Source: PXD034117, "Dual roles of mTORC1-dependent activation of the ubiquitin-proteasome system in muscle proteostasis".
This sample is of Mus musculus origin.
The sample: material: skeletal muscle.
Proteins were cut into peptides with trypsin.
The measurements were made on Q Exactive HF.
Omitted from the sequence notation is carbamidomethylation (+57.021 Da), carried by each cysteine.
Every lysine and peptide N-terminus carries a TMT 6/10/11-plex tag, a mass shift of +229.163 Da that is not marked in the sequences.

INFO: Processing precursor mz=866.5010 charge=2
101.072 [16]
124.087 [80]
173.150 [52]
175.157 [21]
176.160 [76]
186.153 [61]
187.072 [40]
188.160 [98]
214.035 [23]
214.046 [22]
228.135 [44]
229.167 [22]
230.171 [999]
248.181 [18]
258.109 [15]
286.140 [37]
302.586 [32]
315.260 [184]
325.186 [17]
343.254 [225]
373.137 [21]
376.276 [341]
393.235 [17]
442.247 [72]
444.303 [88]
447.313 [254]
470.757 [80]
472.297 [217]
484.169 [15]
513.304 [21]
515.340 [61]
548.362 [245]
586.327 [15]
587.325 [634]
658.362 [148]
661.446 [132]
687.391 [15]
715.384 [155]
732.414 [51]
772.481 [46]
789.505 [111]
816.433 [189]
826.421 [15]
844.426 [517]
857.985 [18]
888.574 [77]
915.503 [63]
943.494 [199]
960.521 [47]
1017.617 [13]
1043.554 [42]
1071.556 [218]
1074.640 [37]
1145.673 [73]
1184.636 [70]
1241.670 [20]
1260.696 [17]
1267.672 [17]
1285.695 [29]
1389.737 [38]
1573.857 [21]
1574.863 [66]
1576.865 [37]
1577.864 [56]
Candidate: LEDAGEVQLTAK, near certain, 99%
Mods: only the fixed ones
Formula: C70[13C]8H132N16[15N]2O25
Theoretical neutral mass: 1730.9820 Da
Precursor mass error: +3.1 ppm
Backbone bonds with an ion: 11 of 11
Source protein: Titin (Ttn, A2ASS6)
Residues: 14048-14059
Measured neutral mass: 1730.987 Da
Residues whose order the peaks leave open: none
Identified fragments:
mz,ion
376.276,y1 +K
447.313,y2 +A
548.362,y3 +T
661.446,y4 +L
789.505,y5 +Q
888.574,y6 +V
1017.617,y7 +E
1074.640,y8 +G
1145.673,y9 +A
1260.696,y10 +D
1389.737,y11 +E
343.254,b1 +L
472.297,b2 +E
587.325,b3 +D
658.362,b4 +A
715.384,b5 +G
844.426,b6 +E
943.494,b7 +V
1071.556,b8 +Q
1184.636,b9 +L
1285.695,b10 +T
772.481,y5-NH3
826.421,b6-H2O
1267.672,b10-H2O
315.260,a1
444.303,a2
687.391,a5
816.433,a6
915.503,a7
1043.554,a8
857.985,prec-NH3++
187.072,int(DA)
228.135,int(VQ)
258.109,int(AGE)
286.140,int(GEV)
373.137,int(EDAG)
101.072,imm(Q)
230.171,intact tag